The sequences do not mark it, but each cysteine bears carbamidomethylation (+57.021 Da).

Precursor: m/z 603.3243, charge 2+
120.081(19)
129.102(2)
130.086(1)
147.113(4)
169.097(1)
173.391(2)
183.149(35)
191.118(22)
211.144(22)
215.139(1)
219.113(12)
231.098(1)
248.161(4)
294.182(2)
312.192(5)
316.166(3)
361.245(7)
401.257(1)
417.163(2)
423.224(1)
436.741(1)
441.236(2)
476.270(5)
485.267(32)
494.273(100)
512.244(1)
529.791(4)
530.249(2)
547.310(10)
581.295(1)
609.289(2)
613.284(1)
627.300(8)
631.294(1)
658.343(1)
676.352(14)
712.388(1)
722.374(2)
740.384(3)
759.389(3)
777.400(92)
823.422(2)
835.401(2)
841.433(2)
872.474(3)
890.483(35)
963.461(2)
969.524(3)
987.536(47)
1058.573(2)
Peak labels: 147.113 y1; 248.161 y2; 361.245 y3; 476.270 y4; 547.310 y5; 676.352 y6; 777.400 y7; 890.483 y8; 987.536 y9; 494.273 y9++; 1058.573 y10; 529.791 y10++; 219.113 b2; 316.166 b3; 129.102 y1-H2O; 130.086 y1-NH3; 658.343 y6-H2O; 759.389 y7-H2O; 872.474 y8-H2O; 436.741 y8-H2O++; 969.524 y9-H2O; 485.267 y9-H2O++; 191.118 a2; 169.097 internal AP; 183.149 internal PL-CO; 211.144 internal PL; 215.139 internal LT; 231.098 internal TE; 294.182 internal PLT-H2O; 312.192 internal PLT; 417.163 internal TEAD; 441.236 internal PLTE; 627.300 internal PLTEAD; 120.081 imm(F)
Best hit: FAPLTEADLTK - very strong
Molecular formula: C55H88N12O18
Calculated monoisotopic mass: 1204.6340 Da
Precursor error: +0.1 ppm
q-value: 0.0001
From protein: Chaperone protein ClpB (clpB, A0A0D8FVV8)

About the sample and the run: Species: Ferrimicrobium acidiphilum DSM 19497. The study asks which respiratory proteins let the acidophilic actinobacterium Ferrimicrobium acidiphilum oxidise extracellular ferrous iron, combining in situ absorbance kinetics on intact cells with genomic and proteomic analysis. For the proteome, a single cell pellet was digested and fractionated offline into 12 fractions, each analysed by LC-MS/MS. Recorded for this sample: run type: fraction series; strain: DSM 19497; material: cells; fraction: basic reverse phase fraction 09. Enzyme: trypsin. The instrument in this experiment was Orbitrap Fusion; ions were fragmented by HCD.